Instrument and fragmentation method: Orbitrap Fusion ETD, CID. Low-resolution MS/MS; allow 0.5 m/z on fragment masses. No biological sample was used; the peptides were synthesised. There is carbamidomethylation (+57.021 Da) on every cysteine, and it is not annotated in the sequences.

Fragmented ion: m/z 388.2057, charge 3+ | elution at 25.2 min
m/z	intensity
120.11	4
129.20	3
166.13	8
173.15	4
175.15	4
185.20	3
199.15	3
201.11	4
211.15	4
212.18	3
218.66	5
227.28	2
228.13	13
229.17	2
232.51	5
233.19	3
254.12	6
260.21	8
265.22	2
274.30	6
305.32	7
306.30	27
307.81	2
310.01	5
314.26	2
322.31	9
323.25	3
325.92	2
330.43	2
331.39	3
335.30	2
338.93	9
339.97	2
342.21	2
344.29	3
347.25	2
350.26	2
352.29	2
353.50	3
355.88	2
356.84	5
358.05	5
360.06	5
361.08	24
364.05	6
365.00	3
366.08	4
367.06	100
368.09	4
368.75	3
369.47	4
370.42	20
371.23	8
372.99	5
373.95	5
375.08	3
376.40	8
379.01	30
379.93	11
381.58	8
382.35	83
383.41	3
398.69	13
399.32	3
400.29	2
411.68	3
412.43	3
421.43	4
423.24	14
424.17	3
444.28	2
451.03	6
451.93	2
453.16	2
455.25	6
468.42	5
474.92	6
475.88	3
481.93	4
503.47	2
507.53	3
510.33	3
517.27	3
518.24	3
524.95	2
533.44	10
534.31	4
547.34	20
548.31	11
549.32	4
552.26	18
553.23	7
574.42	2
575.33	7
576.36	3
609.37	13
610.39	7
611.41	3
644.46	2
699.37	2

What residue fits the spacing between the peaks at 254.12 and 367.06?
The residue matching the gap of 112.94 is leucine or isoleucine (L/I), residue mass 113.08.

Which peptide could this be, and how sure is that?
PRIPM(ox)ETFR
Conf.: 99%

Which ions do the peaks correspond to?
120.11 immonium F | 175.15 y1 | 254.12 b2 | 306.30 b5^2 | 322.31 y2 | 367.06 b3 | 368.09 b3+i | 382.35 precursor-H2O^3 | 398.69 y6^2 | 423.24 y3 | 424.17 y3+i | 533.44 y8^2 | 552.26 y4 | 553.23 y4+i | 699.37 y5

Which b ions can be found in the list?
b2, b3 and b5.

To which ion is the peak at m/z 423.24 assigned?
Peak m/z 423.24 -> y3: the last 3 residues (TFR), charge 1+.